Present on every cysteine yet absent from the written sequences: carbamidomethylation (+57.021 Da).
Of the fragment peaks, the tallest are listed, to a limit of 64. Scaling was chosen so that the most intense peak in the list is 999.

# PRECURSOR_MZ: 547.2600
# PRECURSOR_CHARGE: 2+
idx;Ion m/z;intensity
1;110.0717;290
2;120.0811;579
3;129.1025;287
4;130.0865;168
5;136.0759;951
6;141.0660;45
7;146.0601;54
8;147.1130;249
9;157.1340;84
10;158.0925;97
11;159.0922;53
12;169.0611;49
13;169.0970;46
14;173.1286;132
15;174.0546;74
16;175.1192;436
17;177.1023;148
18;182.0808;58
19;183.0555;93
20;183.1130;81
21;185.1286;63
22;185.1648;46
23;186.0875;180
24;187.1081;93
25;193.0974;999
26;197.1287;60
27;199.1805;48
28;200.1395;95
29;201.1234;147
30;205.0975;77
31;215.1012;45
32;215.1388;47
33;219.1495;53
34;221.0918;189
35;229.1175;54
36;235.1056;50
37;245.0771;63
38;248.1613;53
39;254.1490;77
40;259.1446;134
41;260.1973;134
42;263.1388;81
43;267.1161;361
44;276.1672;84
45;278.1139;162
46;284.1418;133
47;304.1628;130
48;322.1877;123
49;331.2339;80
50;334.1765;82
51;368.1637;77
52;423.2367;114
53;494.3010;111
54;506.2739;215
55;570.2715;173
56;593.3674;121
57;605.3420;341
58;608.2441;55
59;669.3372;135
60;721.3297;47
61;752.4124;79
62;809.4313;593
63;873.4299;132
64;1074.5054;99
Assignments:
Imm-F: 120.0811
Imm-Y: 136.0759
y(1)-NH3: 158.0925
y(1): 175.1192
internal GF-CO: 177.1023
a(2): 193.0974
internal GF: 205.0975
b(2): 221.0918
y(2): 276.1672
b(3): 278.1139
internal YGF: 368.1637
y(3): 423.2367
y(4)-CH4SO: 506.2739
y(4): 570.2715
y(5)-CH4SO: 605.3420
y(5): 669.3372
y(6)-CH4SO: 752.4124
y(7)-CH4SO: 809.4313
y(7): 873.4299
Ranked matches:
1) GYGFVM[Oxidation]FTR 99%
Modifications: oxidation on M6
Elemental formula: C51H72N12O13S
Precursor mass error: -0.7 ppm
Cleavages seen: 7 of 8
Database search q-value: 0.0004
Measured neutral mass: 1092.505 Da
Residues the ladder does not order: G1-Y2

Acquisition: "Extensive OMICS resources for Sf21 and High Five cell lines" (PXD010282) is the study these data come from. The study covers Spodoptera frugiperda and Trichoplusia ni. Digestion enzyme: trypsin. The peak lists were processed by MaxQuant, which moves fragments of known charge to their 1+ m/z.